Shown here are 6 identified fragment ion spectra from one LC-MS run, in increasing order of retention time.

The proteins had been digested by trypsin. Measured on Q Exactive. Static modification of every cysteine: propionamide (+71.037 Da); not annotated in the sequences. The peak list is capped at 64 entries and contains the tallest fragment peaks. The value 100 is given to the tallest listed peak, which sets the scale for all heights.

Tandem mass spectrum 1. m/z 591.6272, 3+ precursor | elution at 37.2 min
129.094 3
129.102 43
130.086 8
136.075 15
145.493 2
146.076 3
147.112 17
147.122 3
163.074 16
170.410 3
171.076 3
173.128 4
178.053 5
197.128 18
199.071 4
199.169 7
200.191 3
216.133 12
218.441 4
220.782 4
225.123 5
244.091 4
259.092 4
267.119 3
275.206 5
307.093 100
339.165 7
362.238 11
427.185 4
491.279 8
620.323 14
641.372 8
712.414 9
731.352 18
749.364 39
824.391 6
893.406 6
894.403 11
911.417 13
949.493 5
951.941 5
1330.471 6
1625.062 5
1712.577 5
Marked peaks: {"147.112": "y1", "275.206": "y2", "362.238": "y3", "491.279": "y4", "620.323": "y5", "749.364": "y6", "225.123": "b2", "339.165": "b3", "824.391": "b7", "911.417": "b8", "129.102": "y1-H2O", "130.086": "y1-NH3", "731.352": "y6-H2O", "893.406": "b8-H2O", "197.128": "a2", "216.133": "internal SK", "244.091": "internal NE", "259.092": "internal EE"}
Possible identities:
1. [-17.0265]-QLNENKNSIEEESKK, 0.99
Share of listed intensity explained: 50%; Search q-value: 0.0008

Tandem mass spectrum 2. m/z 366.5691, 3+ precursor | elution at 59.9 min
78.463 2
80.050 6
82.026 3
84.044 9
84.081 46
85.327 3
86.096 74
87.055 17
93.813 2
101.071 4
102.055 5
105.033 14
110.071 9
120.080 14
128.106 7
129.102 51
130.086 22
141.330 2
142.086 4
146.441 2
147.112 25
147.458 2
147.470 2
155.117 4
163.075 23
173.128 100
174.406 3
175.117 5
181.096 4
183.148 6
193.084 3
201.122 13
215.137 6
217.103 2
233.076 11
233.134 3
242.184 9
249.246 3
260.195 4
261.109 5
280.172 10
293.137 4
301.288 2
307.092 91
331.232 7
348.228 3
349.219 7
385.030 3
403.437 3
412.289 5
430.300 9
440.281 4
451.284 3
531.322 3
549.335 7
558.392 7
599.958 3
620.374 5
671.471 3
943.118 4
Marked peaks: {"147.112": "y1", "260.195": "y2", "331.232": "y3", "430.300": "y4", "558.392": "y5", "671.471": "y6", "201.122": "b2", "129.102": "y1-H2O", "130.086": "y1-NH3", "242.184": "y2-H2O", "412.289": "y4-H2O", "440.281": "y8-H2O++", "173.128": "a2", "84.044": "immonium E-H2O", "84.081": "immonium K-NH3", "86.096": "immonium L/I", "102.055": "immonium E"}
Possible identities:
1. SIEPLKVALK, 0.98
Share of listed intensity explained: 55%; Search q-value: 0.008

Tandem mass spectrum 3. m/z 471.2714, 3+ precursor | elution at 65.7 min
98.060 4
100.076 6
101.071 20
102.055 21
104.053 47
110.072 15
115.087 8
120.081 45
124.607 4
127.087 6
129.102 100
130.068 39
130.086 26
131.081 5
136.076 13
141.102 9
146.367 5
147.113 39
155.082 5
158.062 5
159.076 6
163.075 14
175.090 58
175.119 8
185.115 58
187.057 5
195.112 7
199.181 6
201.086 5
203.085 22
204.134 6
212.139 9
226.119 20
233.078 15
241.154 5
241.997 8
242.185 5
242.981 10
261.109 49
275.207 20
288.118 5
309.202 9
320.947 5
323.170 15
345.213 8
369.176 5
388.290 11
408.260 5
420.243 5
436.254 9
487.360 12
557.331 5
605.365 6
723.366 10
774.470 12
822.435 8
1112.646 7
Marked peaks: {"147.113": "y1", "275.207": "y2", "388.290": "y3", "487.360": "y4", "774.470": "y7", "605.365": "y11++", "203.085": "b2", "129.102": "y1-H2O", "130.086": "y1-NH3", "175.090": "a2", "288.118": "internal SAE", "323.170": "internal PPQ", "436.254": "internal PPQI", "101.071": "immonium Q", "102.055": "immonium E", "104.053": "immonium M"}
Possible identities:
1. MAPPQISAEVLKK, 0.95
Share of listed intensity explained: 47%; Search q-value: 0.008

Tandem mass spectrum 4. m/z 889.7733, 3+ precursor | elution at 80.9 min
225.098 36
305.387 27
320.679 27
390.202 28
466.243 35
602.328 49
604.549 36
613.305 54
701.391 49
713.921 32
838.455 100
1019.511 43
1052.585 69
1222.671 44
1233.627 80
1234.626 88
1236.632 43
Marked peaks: {"602.328": "y5", "701.391": "y6", "838.455": "y7", "1052.585": "y9", "1222.671": "y11", "225.098": "b2", "466.243": "b4", "613.305": "b5", "1019.511": "y19-NH3++"}
Possible identities:
1. HSQIFSTAEDNQSAVTIHVLQGER, 0.90
Share of listed intensity explained: 57%; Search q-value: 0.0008

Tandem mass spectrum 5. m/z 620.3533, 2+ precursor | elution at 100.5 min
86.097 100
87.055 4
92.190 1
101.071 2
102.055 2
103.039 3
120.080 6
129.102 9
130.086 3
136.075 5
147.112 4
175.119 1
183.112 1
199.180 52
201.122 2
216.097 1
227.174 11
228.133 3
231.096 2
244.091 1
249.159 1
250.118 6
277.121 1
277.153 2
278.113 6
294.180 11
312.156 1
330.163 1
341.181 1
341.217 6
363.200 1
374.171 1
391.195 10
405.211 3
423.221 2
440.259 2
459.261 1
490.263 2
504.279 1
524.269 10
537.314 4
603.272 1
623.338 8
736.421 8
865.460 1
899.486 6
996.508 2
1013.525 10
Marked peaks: {"147.112": "y1", "294.180": "y2", "423.221": "y3", "524.269": "y4", "623.338": "y5", "736.421": "y6", "899.486": "y7", "1013.525": "y8", "227.174": "b2", "341.217": "b3", "504.279": "b4", "129.102": "y1-H2O", "130.086": "y1-NH3", "277.153": "y2-NH3", "405.211": "y3-H2O", "996.508": "y8-NH3", "199.180": "a2", "183.112": "internal VT-H2O", "201.122": "internal VT", "228.133": "internal IN", "231.096": "internal TE", "250.118": "internal NY-CO", "278.113": "internal NY", "312.156": "internal VTE-H2O", "330.163": "internal VTE", "391.195": "internal INY", "490.263": "internal NYLV", "86.097": "immonium L/I", "87.055": "immonium N", "102.055": "immonium E", "120.080": "immonium F", "136.075": "immonium Y"}
Possible identities:
1. LINYLVTEFK, 0.99
Share of listed intensity explained: 92%; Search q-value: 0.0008

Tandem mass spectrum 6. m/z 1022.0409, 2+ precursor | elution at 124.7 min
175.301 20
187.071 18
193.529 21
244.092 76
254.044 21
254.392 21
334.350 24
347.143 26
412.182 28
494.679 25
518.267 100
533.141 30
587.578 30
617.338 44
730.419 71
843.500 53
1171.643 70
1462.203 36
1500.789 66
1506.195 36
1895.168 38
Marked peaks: {"518.267": "y5", "617.338": "y6", "730.419": "y7", "843.500": "y8", "1171.643": "y11", "1500.789": "y14", "187.071": "b2", "244.092": "b3"}
Possible identities:
1. DAGLSVTDINDVILVGGQTR, 0.90
Share of listed intensity explained: 58%; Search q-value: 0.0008